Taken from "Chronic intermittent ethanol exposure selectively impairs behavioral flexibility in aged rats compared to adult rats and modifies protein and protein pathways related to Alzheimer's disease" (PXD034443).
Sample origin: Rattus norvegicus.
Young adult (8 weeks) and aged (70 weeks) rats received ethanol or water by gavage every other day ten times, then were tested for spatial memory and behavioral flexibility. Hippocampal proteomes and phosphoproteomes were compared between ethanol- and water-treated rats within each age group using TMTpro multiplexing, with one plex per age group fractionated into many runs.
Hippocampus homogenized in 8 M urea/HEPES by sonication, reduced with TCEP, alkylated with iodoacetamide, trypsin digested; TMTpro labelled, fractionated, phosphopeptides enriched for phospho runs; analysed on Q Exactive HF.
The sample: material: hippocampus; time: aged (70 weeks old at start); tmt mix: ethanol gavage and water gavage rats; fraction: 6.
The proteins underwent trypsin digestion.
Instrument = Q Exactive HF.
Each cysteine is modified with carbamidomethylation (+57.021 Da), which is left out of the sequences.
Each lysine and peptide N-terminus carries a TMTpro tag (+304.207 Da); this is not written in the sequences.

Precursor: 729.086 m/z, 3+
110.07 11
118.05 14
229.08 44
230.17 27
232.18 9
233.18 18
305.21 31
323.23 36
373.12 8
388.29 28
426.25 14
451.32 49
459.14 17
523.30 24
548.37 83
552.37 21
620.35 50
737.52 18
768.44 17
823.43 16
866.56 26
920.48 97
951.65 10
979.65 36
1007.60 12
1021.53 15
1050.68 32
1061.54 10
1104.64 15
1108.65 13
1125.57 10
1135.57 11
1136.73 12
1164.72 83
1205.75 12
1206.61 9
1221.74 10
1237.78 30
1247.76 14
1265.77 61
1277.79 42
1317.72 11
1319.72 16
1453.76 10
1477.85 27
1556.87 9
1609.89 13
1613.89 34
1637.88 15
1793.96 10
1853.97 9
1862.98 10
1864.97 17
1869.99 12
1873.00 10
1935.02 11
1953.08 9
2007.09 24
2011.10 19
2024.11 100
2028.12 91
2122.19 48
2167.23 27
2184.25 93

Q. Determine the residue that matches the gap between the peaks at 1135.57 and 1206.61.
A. The gap comes to 71.04. The residue that fits is alanine (A), residue mass 71.04.

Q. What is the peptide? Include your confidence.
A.
#1 KELANTPDCPK | high, 99%

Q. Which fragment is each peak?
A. 920.48: y5+, 1164.72: b5+, 548.37: y2+, 1265.77: b6+, 451.32: y1+, 979.65: b3+, 1050.68: b4+, 305.21: intact tag, 1237.78: a6+, 1477.85: b8+, 866.56: b2+, 737.52: b1+, 823.43: y4+, 1637.88: b9+, 1021.53: y6+, 1247.76: b6-H2O+, 1609.89: a9+, 1136.73: a5+, 1135.57: y7+, 951.65: a3+, 1206.61: y8+, 373.12: int. PDC